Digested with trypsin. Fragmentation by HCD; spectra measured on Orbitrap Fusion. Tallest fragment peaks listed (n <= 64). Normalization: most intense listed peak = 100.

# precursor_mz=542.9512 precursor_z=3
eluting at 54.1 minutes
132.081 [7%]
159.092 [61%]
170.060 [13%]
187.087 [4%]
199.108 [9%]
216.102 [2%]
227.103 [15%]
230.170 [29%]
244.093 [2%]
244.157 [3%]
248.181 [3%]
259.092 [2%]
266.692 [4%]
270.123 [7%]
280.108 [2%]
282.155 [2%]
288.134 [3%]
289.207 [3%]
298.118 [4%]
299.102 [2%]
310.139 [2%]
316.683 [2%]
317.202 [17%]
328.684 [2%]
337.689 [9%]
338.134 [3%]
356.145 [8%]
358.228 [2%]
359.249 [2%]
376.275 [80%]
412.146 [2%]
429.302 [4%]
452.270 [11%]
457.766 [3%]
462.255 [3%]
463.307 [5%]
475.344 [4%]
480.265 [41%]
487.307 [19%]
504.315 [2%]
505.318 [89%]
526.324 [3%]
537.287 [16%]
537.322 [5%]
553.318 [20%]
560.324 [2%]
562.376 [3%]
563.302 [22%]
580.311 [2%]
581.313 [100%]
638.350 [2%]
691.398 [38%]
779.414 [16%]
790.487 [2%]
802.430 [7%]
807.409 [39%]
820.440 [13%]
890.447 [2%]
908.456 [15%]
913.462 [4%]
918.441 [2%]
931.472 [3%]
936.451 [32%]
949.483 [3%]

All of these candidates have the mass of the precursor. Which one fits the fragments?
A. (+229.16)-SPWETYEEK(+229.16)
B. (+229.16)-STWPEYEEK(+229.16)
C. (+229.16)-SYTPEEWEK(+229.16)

C
b and y ions matched to peaks: 3 for A, 3 for B and 10 for C.

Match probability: 99%
Ions assigned: {"376.275": "y1", "505.318": "y2", "691.398": "y3", "820.440": "y4", "949.483": "y5", "317.202": "b1", "480.265": "b2", "581.313": "b3", "807.409": "b5", "936.451": "b6", "359.249": "y1-NH3", "487.307": "y2-H2O", "244.157": "y2-H2O++", "337.689": "y3-NH3++", "802.430": "y4-H2O", "931.472": "y5-H2O", "462.255": "b2-H2O", "563.302": "b3-H2O", "918.441": "b6-H2O", "289.207": "a1", "452.270": "a2", "553.318": "a3", "779.414": "a5", "908.456": "a6", "199.108": "internal TP", "227.103": "internal PE", "259.092": "internal EE", "338.134": "internal PEE-H2O", "356.145": "internal PEE", "159.092": "imm W", "230.170": "cleaved tag"}